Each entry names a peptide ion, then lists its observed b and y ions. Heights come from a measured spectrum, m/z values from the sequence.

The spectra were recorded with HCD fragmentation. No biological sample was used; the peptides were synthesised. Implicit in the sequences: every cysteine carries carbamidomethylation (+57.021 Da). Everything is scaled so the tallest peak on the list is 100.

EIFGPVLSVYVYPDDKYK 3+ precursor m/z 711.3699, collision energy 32
147.113 11 y1+
243.134 38 b2+
310.176 9 y2+
383.193 19 y6++
390.202 2 b3+
438.271 12 y3+
447.224 2 b4+
464.724 11 y7++
553.298 16 y4+
595.790 7 y9++
645.324 2 y10++
668.325 7 y5+
688.840 7 y11++
745.382 13 y12++
765.378 100 y6+
794.917 4 y13++
843.443 22 y14++
871.954 12 y15++
928.441 65 y7+
945.488 13 y16++
1027.510 31 y8+
1105.593 1 b10+
1190.573 47 y9+
1289.641 13 y10+
1376.673 26 y11+
1489.757 8 y12+

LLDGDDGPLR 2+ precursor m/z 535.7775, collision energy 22
175.119 2 y1+
227.175 46 b2+
342.202 10 b3+
385.256 1 y3+
399.224 1 b4+
422.693 3 y8++
442.277 7 y4+
479.235 9 y9++
514.251 3 b5+
557.304 6 y5+
629.278 3 b6+
672.331 3 y6+
729.353 14 y7+
844.380 100 y8+
957.464 8 y9+

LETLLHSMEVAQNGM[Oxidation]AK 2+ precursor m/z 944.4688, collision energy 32
147.113 14 y1+
218.150 23 y2+
243.134 53 b2+
344.182 100 b3+
365.185 9 y3+
422.207 21 y4+
457.266 44 b4+
536.250 21 y5+
570.350 16 b5+
612.818 2 b11++
659.798 37 y12++
664.308 12 y6+
707.409 43 b6+
716.340 7 y13++
735.345 28 y7+
762.380 8 b14++
772.882 4 y14++
794.441 22 b7+
823.405 9 y15++
834.414 17 y8+
887.927 3 y16++
925.481 10 b8+
963.456 15 y9+
1054.524 36 b9+
1094.497 22 y10+
1153.592 26 b10+
1181.529 53 y11+
1224.629 22 b11+
1318.588 47 y12+
1352.688 10 b12+
1431.672 13 y13+
1466.731 4 b13+
1523.752 4 b14+
1645.804 2 y15+
1670.788 2 b15+